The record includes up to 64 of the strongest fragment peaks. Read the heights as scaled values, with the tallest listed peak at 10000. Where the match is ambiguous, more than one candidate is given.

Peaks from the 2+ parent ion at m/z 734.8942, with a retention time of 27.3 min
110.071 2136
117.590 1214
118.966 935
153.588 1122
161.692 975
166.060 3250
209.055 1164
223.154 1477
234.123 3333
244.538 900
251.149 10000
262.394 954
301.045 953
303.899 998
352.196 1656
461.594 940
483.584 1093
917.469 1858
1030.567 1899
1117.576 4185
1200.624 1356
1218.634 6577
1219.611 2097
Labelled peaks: 917.469 = y9, 1030.567 = y10, 1117.576 = y11, 1218.634 = y12, 251.149 = b2, 352.196 = b3, 1200.624 = y12-H2O, 1219.611 = b12-H2O, 223.154 = a2, 110.071 = imm H
Rank 1: LHTSLNQTVAATGR (highly likely)
PTMs: none
Chemical formula: C61H105N21O21
Monoisotopic mass: 1467.7794 Da
Error: -3.8 ppm
Bond coverage: 4 of 13
Species: Nitrospira moscoviensis
Precursor neutral mass: 1467.774 Da

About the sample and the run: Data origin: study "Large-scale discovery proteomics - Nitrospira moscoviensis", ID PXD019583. The material is from Nitrospira moscoviensis. Conditions of this sample: run type: fraction series; strain: M-1; genome: NZ_CP011801.1; material: cells; medium: NOB mineral salts medium with nitrite; setting: membrane bioreactor, steady state; extract: soluble protein fraction, high pH reversed-phase fractionated; fraction: high pH fraction 5. Proteins were subjected to digestion with trypsin. Data were collected on Q Exactive.